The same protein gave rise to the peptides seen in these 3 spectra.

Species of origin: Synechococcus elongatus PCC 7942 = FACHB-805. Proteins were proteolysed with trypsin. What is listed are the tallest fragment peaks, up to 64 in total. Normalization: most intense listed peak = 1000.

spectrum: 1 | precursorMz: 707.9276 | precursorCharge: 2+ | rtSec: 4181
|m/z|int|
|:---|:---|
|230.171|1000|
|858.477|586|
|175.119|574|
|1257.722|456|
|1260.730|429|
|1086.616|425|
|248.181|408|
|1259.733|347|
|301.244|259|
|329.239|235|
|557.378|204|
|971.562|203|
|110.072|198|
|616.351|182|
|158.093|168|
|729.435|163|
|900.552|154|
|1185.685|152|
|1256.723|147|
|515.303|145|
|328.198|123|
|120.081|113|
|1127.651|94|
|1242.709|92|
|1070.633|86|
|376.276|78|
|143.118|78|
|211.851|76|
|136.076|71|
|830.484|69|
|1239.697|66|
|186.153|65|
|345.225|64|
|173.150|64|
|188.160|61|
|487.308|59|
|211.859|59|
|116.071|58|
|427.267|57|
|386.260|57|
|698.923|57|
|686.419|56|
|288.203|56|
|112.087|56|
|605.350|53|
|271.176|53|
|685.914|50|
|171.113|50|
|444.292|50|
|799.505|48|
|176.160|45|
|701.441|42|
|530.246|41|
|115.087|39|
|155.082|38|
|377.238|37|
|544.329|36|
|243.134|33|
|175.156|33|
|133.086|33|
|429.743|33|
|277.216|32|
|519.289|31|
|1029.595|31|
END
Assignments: 230.171 = whole tag; 858.477 = b6; 175.119 = y1; 1086.616 = y10; 301.244 = a1; 329.239 = b1; 557.378 = y5; 971.562 = b7; 616.351 = b4; 158.093 = y1-NH3; 729.435 = b5; 900.552 = y8; 515.303 = b3; 328.198 = y3-NH3; 1127.651 = b9; 1070.633 = b8; 143.118 = int. GL-CO; 830.484 = a6; 345.225 = y3; 487.308 = a3; 427.267 = y4-NH3; 386.260 = b2; 698.923 = p-H2O 2+; 686.419 = y6; 288.203 = y2; 112.087 = Imm-R-NH3; 271.176 = y2-NH3; 171.113 = int. GL; 444.292 = y4; 799.505 = y7; 701.441 = a5; 243.134 = int. IE; 1029.595 = y9
Candidate sequences:
#1 [+229.1629]-VGETIEIVGLR [confident]

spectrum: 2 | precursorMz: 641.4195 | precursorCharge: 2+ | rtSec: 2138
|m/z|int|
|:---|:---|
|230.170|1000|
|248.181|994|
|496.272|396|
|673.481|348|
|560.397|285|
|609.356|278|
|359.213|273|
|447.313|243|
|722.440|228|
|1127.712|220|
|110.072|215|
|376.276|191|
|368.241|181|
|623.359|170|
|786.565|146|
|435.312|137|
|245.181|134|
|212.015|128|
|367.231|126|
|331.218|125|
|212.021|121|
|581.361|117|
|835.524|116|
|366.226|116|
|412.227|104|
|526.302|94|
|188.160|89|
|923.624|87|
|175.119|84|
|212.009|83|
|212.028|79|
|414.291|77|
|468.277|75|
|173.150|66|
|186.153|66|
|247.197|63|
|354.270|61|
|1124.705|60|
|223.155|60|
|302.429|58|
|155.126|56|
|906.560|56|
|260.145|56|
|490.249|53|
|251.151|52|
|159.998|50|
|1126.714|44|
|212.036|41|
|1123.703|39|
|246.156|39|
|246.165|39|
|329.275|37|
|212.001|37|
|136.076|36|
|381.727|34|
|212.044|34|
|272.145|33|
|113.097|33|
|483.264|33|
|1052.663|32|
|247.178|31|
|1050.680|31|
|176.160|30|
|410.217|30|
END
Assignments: 230.170 = whole tag; 496.272 = b2; 673.481 = y4; 560.397 = y3; 609.356 = b3; 359.213 = b1; 447.313 = y2; 722.440 = b4; 110.072 = Imm-H; 376.276 = y1; 786.565 = y5; 331.218 = a1; 581.361 = a3; 835.524 = b5; 923.624 = y6; 468.277 = a2; 906.560 = b6
Candidate sequences:
#1 [+229.1629]-EHILLAK[+229.1629] [confident]

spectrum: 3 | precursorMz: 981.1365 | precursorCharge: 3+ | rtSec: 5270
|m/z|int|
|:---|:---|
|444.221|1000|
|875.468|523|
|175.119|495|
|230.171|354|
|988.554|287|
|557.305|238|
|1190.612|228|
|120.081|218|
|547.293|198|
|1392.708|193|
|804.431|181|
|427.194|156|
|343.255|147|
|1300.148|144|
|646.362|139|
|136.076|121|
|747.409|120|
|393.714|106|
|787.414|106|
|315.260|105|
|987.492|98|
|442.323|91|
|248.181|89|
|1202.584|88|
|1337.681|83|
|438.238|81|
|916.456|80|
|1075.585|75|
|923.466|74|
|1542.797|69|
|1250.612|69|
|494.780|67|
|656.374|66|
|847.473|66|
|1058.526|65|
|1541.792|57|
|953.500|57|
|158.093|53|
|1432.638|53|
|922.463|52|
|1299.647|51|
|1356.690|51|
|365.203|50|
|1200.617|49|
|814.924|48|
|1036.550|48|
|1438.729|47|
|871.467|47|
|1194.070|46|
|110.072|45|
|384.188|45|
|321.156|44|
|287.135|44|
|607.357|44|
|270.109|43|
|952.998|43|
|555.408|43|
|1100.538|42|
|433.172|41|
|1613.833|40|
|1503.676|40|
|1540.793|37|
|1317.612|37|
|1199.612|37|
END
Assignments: 444.221 = y4; 875.468 = b7; 175.119 = y1; 230.171 = whole tag; 988.554 = b8; 557.305 = y5; 1190.612 = b10; 120.081 = Imm-F; 547.293 = b3; 804.431 = b6; 427.194 = y4-NH3; 646.362 = b4; 747.409 = b5; 787.414 = y7; 987.492 = y9; 1202.584 = y12; 1337.681 = b11; 916.456 = y8; 1075.585 = b9; 656.374 = y6; 847.473 = a7; 1058.526 = y10; 158.093 = y1-NH3; 1432.638 = y14; 1438.729 = b12; 287.135 = int. GSAA; 270.109 = int. PGD; 1503.676 = y15; 1317.612 = y13
Candidate sequences:
#1 [+229.1629]-TTDVTGAISDFTADDGSAAEMVIPGDR [confident]

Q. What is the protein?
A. Elongation factor Tu (tuf, P33171).

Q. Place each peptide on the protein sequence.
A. EHILLAK (118-124), VGETIEIVGLR (249-259), TTDVTGAISDFTADDGSAAEMVIPGDR (345-371).

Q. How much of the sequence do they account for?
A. 11% coverage, from 45 of 409 residues.